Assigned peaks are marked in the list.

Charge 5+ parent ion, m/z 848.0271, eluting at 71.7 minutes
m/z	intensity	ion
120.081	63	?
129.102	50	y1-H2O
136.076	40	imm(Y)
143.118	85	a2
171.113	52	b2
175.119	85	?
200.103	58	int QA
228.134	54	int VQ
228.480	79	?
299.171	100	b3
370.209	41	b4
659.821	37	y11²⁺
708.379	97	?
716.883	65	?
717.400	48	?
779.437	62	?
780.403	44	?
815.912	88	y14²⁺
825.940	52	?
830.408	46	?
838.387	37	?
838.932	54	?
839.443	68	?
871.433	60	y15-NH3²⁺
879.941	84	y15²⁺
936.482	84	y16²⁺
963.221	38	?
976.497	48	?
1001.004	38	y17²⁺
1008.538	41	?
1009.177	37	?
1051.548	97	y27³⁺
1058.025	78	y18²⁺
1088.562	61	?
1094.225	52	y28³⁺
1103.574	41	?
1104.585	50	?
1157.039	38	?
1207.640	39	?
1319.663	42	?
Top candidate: AVQAQGGESQQEAQRLQAQLNELQAQLSQKEQAAEHYK
Confidence in the match: 0.90
Competing matches: none close
Theoretical neutral mass: 4235.0955 Da; Error: +0.8 ppm; Protein match: Nuclear mitotic apparatus protein 1 (NUMA1, Q14980); Species: Homo sapiens; Order not fixed by the main ion series: A1-V2, Q5-Q10, E12-L20, A25-L27, S28-K38

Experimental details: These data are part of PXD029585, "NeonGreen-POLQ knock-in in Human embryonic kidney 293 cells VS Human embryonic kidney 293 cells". The sample analysed here came from Homo sapiens. The sample: strain: HEK-293T; material: nuclear extract; extract: mNeonGreen-Trap immunoprecipitation. Proteolysis was carried out with trypsin. Fragmentation: HCD; instrument: Orbitrap Exploris 480.